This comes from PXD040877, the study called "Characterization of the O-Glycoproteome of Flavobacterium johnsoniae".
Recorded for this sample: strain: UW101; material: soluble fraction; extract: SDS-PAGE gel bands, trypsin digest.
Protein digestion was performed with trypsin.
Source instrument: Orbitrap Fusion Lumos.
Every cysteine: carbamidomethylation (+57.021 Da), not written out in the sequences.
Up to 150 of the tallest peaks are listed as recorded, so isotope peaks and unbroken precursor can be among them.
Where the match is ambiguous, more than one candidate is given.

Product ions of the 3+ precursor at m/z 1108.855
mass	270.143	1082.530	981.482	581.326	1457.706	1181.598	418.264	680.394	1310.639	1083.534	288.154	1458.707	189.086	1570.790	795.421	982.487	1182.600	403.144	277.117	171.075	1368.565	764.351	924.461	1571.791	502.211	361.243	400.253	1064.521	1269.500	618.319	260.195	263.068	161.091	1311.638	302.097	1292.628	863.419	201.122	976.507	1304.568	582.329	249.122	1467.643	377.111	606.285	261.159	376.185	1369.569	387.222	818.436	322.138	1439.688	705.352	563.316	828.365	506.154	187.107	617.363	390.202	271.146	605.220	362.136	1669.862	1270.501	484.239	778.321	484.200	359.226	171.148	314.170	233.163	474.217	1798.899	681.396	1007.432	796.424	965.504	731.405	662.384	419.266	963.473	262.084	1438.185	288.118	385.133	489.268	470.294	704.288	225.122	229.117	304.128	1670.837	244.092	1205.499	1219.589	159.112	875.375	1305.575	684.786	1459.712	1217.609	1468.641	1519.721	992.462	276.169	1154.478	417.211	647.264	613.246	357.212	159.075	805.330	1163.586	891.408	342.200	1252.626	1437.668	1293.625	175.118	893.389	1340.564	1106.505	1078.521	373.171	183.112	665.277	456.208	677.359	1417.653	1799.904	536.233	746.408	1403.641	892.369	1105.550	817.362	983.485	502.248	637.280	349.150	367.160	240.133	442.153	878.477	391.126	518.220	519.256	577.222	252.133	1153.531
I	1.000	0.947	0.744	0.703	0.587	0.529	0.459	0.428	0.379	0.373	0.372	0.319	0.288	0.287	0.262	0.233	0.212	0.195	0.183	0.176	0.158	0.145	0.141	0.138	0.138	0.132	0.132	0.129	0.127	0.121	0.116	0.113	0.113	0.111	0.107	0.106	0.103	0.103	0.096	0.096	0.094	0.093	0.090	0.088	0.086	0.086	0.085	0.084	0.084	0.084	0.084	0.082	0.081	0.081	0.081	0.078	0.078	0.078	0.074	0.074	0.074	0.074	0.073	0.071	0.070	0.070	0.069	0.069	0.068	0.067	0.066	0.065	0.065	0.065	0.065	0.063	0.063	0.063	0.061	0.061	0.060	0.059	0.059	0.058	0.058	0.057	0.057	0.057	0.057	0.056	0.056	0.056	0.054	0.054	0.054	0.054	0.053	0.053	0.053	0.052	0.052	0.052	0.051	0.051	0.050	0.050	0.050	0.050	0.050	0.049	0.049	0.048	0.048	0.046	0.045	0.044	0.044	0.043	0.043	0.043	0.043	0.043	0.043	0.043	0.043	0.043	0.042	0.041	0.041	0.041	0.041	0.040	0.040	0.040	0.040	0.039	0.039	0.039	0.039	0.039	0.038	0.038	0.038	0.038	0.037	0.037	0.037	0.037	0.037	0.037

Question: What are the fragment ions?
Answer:
159.075: int GT
159.112: int SV-CO
161.091: a(2)
171.075: b(2)-H2O
187.107: int SV
189.086: b(2)
201.122: y(4)-NH3++
229.117: int EV
233.163: int IF-CO
244.092: int NE
249.122: int FE-CO
260.195: y(2)
261.159: int IF
262.084: int M[+15.9949]N
263.068: int DM[+15.9949]
270.143: b(3)-H2O
271.146: b(3)-H2O 13C
276.169: int FK
277.117: int FE
288.118: int EGT
288.154: b(3)
302.097: int GED
304.128: int YGT-H2O
314.170: int VVD
322.138: int YGT
342.200: int EVI
349.150: int SGGF
357.212: int KEV
359.226: a(4)
361.243: y(3)
362.136: int VDM[+15.9949]
376.185: int FEV
377.111: int DM[+15.9949]N
387.222: b(4)
390.202: int IFE
391.126: int M[+15.9949]NE
400.253: y(4)-H2O
403.144: int TGED
418.264: y(4)
419.266: y(4) 13C
470.294: int KEVI
484.239: b(5)-H2O
489.268: int EVIF
502.248: b(5)
506.154: int DM[+15.9949]NE
563.316: y(5)-H2O
581.326: y(5)
582.329: y(5) 13C
662.384: y(6)-H2O
680.394: y(6)
681.396: y(6) 13C
795.421: y(7)
796.424: y(7) 13C
828.365: b(16)++
892.369: b(8)
924.461: y(8)
963.473: y(9)-H2O
981.482: y(9)
982.487: y(9) 13C
983.485: y(9) 13C2
1064.521: y(10)-H2O
1082.530: y(10)
1083.534: y(10) 13C
1163.586: y(11)-H2O
1181.598: y(11)
1182.600: y(11) 13C
1292.628: y(12)-H2O
1293.625: y(12)-H2O 13C
1310.639: y(12)
1311.638: y(12) 13C
1403.641: y(26)-NH3++
1439.688: y(13)-H2O
1457.706: y(13)
1458.707: y(13) 13C
1459.712: y(13) 13C2
1570.790: y(14)
1571.791: y(14) 13C
1669.862: y(15)
1798.899: y(16)
1799.904: y(16) 13C

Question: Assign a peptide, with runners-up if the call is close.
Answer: {"TSVVDM[+15.9949]NEGTSGGFKEVIFEVTGEDVYGTLK": "confident, 99%"}